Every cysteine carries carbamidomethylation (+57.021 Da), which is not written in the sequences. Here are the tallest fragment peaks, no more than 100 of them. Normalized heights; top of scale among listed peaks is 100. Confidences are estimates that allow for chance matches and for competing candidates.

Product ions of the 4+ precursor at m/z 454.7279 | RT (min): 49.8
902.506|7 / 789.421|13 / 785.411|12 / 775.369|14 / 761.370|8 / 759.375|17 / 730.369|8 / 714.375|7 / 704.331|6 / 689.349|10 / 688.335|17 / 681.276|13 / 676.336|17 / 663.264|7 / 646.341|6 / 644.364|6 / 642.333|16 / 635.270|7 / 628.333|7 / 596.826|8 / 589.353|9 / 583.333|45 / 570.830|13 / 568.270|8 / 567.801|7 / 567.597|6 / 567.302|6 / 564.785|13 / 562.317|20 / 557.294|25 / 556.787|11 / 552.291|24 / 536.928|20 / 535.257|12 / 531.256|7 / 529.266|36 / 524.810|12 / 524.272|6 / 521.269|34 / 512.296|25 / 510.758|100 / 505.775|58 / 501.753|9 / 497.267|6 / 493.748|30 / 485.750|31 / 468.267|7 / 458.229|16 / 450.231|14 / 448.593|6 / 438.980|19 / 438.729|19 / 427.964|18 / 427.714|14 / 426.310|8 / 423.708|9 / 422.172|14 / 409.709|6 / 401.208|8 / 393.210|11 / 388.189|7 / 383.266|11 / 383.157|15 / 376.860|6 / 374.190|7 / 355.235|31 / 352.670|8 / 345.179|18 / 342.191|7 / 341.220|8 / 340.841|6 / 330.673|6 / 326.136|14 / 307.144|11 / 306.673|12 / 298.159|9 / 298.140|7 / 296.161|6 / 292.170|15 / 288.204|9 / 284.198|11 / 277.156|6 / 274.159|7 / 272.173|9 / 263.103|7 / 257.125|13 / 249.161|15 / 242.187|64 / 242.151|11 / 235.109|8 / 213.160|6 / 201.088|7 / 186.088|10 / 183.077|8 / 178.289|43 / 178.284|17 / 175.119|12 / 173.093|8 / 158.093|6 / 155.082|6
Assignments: {"y1 +R": 175.12, "y2 +L": 288.20, "y4 +SH": 512.30, "y5 +A": 583.33, "y5++": 292.17, "y6 +M": 714.38, "y7 +A": 785.41, "y7++": 393.21, "y8++ +N": 450.23, "y9++ +A": 485.75, "y10++ +A": 521.27, "y11++ +A": 556.79, "y16+++": 568.27, "b2 +LK": 242.19, "b5 +AED": 557.29, "b6 +M[Oxidation]": 704.33, "b6++": 352.67, "b7 +A": 775.37, "b7++": 388.19, "b8++ +A": 423.71, "y1-NH3": 158.09, "a6": 676.34, "precursor-CH4SO++++": 438.73, "int AAN": 257.13, "precursor-CH4SO++++ 13C": 438.98}
Ranked matches:
1. LKAEDM[Oxidation]AAANAMASHLR [99%]
Theoretical neutral mass: 1814.8767 Da
Precursor error: +3.2 ppm
Matched intensity: 31%
Backbone bonds with an ion: 13 of 16
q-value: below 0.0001
Stretches of unproven order: A3-D5, S14-H15

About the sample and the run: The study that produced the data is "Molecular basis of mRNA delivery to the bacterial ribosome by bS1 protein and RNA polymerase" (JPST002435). Species sampled: Escherichia coli. Sample details: fraction: peptide SEC fraction 10. Peptides were produced with trypsin as the protease. Which instrument and fragmentation? Orbitrap Fusion Lumos and HCD.